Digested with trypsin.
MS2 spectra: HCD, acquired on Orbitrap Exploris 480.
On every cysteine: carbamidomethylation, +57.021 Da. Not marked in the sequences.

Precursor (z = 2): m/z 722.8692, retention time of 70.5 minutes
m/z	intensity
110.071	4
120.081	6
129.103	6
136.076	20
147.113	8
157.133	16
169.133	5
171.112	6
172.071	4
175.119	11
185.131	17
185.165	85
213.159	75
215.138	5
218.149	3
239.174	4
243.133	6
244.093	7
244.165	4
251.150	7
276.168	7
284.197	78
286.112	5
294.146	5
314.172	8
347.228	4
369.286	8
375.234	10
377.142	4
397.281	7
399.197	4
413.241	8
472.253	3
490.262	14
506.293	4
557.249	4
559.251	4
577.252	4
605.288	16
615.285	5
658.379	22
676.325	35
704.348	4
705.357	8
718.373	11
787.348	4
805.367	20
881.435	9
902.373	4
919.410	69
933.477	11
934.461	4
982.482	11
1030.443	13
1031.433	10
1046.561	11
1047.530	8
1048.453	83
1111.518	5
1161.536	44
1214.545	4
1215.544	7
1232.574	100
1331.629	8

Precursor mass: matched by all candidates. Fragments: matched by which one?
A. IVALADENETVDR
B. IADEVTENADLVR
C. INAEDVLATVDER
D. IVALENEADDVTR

Answer: D

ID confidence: 99%
Marked peaks: 1232.57 y11; 185.17 a2; 1048.45 y9; 284.20 b3; 213.16 b2; 919.41 y8; 1161.54 y10; 676.33 y6; 805.37 y7; 605.29 y5; 490.26 y4; 1030.44 y9-H2O; 175.12 y1; 1031.43 y9-NH3; 375.23 y3; 369.29 a4; 413.24 int VALE; 314.17 int ALE; 397.28 b4; 276.17 y2; 1215.54 y11-NH3; 244.09 int EN; 171.11 int VA; 243.13 int LE; 215.14 int LE-CO; 472.25 y4-H2O